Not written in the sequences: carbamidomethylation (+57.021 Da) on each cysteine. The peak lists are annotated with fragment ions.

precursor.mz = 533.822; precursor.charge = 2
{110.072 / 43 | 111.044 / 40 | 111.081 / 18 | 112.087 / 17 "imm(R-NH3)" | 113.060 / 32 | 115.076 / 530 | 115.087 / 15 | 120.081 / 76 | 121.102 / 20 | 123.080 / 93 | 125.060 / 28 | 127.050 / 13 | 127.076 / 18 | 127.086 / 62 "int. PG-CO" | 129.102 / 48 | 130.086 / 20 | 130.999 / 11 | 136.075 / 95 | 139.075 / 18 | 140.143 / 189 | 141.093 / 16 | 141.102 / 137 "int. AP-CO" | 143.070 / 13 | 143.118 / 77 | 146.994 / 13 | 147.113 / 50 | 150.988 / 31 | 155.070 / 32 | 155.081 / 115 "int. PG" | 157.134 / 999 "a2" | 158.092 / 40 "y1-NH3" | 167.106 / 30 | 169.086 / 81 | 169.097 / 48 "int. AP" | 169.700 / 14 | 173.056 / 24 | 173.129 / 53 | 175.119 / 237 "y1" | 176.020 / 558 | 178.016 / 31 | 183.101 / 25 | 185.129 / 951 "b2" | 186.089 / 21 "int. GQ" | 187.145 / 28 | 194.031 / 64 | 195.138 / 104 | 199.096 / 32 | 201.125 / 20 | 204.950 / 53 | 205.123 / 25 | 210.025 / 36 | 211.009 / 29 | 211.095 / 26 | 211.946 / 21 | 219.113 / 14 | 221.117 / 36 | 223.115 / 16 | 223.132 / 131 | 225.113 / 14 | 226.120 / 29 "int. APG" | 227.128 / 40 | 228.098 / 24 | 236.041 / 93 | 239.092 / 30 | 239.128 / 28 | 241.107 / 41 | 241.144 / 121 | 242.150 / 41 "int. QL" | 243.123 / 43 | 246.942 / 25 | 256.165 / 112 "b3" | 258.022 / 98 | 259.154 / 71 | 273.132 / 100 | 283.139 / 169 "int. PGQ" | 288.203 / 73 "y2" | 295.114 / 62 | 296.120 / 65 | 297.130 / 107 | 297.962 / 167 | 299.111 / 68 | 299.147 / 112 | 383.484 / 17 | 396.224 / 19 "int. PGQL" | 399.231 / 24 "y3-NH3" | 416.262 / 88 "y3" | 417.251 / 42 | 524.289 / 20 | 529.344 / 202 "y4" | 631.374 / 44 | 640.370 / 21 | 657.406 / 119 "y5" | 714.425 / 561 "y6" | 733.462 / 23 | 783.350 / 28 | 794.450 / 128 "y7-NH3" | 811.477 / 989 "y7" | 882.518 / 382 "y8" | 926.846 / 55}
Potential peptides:
  AIAPGQLQLR, very high
Bonds covered: 8 of 9; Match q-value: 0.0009; Stretches of unproven order: A1-I2

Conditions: This one is from Synechococcus elongatus PCC 7942 = FACHB-805. Sample conditions: strain: PCC 7942; material: cells; genotype: sucrose export strain (CscB-SPS); extract: streptavidin-enriched biotinylated proteins; comparison: ManS-APEX2 bait versus parent strain without fusion. The enzyme used for digestion was trypsin. Instrument: Q Exactive. Charge deconvolution was applied to those fragments whose charge was readable.